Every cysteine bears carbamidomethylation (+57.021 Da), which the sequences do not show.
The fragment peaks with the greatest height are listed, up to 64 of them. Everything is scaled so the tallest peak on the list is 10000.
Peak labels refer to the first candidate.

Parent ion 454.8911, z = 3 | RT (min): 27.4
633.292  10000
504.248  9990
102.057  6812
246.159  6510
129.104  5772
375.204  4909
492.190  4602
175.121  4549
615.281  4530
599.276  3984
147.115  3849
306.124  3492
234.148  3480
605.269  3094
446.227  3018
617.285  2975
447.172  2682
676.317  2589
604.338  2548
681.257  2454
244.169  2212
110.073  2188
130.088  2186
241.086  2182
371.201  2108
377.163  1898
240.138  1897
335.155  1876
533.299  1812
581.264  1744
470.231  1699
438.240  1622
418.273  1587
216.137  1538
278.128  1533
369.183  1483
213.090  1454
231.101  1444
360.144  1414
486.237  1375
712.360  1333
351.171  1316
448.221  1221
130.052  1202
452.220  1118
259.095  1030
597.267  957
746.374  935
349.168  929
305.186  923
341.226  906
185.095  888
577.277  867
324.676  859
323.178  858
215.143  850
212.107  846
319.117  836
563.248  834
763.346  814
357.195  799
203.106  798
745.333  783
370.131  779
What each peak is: 102.057 = a1, 175.121 = y1, 203.106 = int. TE-28, 213.090 = int. TE-18, 231.101 = int. TE, 240.138 = b2-18, 241.086 = int. EE-18, 246.159 = y2, 259.095 = int. EE, 357.195 = y3-18, 360.144 = int. TEE, 375.204 = y3, 470.231 = b4-18, 486.237 = y4-18, 504.248 = y4, 599.276 = b5-18, 615.281 = y5-18, 617.285 = b5, 633.292 = y5, 712.360 = b6-18, 746.374 = y6
Sequence: EKTEEIEEEAR (near certain)
Molecular formula: C55H91N15O25
Calculated monoisotopic mass: 1361.6311 Da
Bonds covered: 6 of 10
Protein match: Global transcriptional regulator CodY (codY, A0A1D2KW56)
Protein's organism: Brochothrix thermosphacta
Neutral mass: 1361.651 Da
Order not fixed by the main ion series: E1-E5

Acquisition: Sample conditions: material: bacterial cells; medium: meat simulation medium; time: exponential growth phase. Digestion: trypsin. The spectra come from Q Exactive HF-X, and fragmentation was by HCD.